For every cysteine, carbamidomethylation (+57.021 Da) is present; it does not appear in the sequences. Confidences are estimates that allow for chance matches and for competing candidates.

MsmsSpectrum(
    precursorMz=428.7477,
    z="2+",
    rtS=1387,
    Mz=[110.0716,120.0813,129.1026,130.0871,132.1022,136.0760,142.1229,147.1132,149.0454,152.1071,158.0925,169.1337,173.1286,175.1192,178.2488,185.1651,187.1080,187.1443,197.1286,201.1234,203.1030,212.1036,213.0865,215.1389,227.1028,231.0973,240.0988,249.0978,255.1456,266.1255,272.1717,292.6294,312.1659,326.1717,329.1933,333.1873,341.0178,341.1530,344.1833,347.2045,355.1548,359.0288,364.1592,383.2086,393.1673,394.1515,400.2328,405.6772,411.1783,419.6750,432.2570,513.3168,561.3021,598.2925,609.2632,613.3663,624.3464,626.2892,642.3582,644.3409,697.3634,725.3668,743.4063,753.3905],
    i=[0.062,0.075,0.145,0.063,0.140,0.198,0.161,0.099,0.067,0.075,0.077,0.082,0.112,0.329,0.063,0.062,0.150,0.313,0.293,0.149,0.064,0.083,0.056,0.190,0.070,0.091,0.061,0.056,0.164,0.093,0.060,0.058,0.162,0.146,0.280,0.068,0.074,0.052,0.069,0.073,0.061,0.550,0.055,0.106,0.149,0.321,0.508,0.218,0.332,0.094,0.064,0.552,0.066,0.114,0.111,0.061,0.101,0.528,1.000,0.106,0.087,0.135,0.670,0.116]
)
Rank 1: LTELAGPR, confident, 99%
Precursor mass error: -0.7 ppm
Backbone bonds with an ion: 7 of 7
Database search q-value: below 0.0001
Order not shown by the fragments: none
Identified fragments:
642.3582 y6
743.4063 y7
513.3168 y5
400.2328 y4
175.1192 y1
187.1443 a2
197.1286 b2-H2O
329.1933 y3
215.1389 b2
255.1456 y2-NH3
312.1659 y3-NH3
326.1717 b3-H2O
383.2086 y4-NH3
624.3464 y6-H2O
231.0973 internal TE
158.0925 y1-NH3
344.1833 b3
203.1030 internal TE-CO
272.1717 y2
213.0865 internal TE-H2O

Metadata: Organism of origin: Moorella thermoacetica ATCC 39073. Recorded for this sample: strain: ATCC 39073. The digest was prepared with trypsin. The peptide ions were fragmented by HCD; the mass spectrometer was Orbitrap Fusion Lumos.